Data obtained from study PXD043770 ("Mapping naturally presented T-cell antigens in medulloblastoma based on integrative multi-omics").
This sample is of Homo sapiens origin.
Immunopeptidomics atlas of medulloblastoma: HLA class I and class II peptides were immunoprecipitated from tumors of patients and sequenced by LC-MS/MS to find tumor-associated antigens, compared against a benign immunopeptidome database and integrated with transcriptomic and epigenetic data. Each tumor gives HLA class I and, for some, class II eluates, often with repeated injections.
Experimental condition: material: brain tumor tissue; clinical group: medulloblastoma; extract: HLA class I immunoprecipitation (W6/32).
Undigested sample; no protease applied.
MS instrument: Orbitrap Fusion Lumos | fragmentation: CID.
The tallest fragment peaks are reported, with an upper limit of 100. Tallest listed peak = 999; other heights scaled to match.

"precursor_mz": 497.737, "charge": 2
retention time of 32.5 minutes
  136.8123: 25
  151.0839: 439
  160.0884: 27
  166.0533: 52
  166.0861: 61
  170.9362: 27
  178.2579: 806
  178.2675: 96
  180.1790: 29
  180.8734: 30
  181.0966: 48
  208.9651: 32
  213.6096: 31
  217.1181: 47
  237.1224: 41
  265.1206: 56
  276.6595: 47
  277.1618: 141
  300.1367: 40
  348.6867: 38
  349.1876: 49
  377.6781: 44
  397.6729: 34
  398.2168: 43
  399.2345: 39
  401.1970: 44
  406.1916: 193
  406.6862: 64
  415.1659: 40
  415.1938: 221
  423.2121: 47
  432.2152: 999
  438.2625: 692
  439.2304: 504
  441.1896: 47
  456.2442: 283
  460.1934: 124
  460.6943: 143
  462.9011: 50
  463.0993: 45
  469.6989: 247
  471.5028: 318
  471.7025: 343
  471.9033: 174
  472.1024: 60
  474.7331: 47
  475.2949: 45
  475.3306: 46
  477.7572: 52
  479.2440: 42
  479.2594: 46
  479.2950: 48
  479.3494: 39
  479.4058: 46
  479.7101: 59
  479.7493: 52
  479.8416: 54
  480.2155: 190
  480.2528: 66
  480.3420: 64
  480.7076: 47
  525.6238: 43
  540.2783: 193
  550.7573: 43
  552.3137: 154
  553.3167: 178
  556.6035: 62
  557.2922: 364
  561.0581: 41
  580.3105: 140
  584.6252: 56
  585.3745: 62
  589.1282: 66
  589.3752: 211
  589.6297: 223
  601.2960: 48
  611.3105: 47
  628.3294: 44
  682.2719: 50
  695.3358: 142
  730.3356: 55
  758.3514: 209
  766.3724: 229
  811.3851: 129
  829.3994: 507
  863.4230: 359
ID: MPADTNKAF
ID confidence: 99%
Alternative assignments: none close
Formula: C43H67N11O14S | Explained intensity: 30% | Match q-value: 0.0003 | Source protein: ER membrane protein complex subunit 3 (EMC3, Q9P0I2) | Location: 210-218 | Protein's organism: Homo sapiens | Measured neutral mass: 993.459 Da | Order taken from the database: N6-K7
Peak labels: [(432.2152, "y8(2+)"), (829.3994, "b8"), (863.4230, "y8"), (766.3724, "y7"), (415.1938, "b8(2+)"), (758.3514, "b7"), (406.1916, "b8-H2O(2+)"), (695.3358, "y6"), (580.3105, "y5"), (811.3851, "b8-H2O"), (406.6862, "b8-NH3(2+)"), (166.0861, "y1"), (423.2121, "y8-H2O(2+)"), (479.2594, "y4"), (237.1224, "y2"), (415.1659, "b4"), (300.1367, "b3")]